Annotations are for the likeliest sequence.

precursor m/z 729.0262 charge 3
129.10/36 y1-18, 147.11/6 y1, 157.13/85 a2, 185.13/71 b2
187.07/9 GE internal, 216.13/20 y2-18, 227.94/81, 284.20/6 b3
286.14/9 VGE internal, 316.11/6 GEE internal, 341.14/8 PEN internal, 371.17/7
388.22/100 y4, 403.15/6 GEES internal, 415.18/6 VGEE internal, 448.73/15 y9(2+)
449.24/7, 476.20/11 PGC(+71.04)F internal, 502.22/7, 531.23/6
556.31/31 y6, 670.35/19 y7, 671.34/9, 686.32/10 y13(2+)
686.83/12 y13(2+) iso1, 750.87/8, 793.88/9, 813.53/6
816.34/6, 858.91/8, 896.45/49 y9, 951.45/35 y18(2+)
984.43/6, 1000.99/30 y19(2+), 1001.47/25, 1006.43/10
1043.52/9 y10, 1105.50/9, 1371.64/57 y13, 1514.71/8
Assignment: AIVGEESKPGC(+71.04)FPENPAPGSK (confidence 70%) / something unlisted (confidence 30%)

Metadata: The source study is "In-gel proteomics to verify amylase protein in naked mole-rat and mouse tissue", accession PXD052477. Species listed for the study: Mus musculus and Heterocephalus glaber. Sample details: extract: in-gel tryptic digest. Proteolytic enzyme: trypsin. Instrument used: Orbitrap Exploris 480. Fragmentation used: HCD.